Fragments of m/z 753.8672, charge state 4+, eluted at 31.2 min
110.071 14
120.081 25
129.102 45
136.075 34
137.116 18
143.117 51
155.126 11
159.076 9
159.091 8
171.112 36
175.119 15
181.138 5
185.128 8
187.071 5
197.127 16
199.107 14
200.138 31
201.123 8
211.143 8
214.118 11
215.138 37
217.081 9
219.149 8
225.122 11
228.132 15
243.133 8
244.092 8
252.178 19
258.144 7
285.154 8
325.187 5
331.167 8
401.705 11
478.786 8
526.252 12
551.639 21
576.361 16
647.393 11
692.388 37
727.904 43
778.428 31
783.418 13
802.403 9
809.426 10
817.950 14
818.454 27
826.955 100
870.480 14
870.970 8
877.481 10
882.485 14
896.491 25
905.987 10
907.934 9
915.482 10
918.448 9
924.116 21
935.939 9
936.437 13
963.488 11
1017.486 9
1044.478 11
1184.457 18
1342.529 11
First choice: ELDDDERDVDASPTAGLQEAATLAPTRR
Probability: 90%
PTMs: none; Elemental formula: C123H202N38O50; Calculated monoisotopic mass: 3011.4432 Da; Precursor error: -1.2 ppm; Explained intensity: 50%; Protein match: Piezo-type mechanosensitive ion channel component 1 (PIEZO1, Q92508); Organism: Homo sapiens
Peak identities: internal GL-28 at 143.12, internal AS at 159.08, internal GL at 171.11, y1 at 175.12, internal LA at 185.13, internal DA at 187.07, internal PT at 199.11, a2 at 215.14, b2-18 at 225.12, b2 at 243.13, y9^2 at 478.79, y16^3 at 551.64, y13^2 at 692.39, y14^2 at 727.90, y15^2 at 778.43, y16-18^2 at 817.95, y16-18^2 isotope at 818.45, y16^2 at 826.96, y17^2 at 870.48, y18^2 at 905.99, y26^3 at 924.12, b10-18 at 1184.46, b12-18 at 1342.53

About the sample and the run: Organism of origin: Homo sapiens. Recorded for this sample: material: primary proximal tubular epithelial cells; method: SILAC spike-in (heavy reference), Q Exactive. The peptide ions were fragmented by HCD.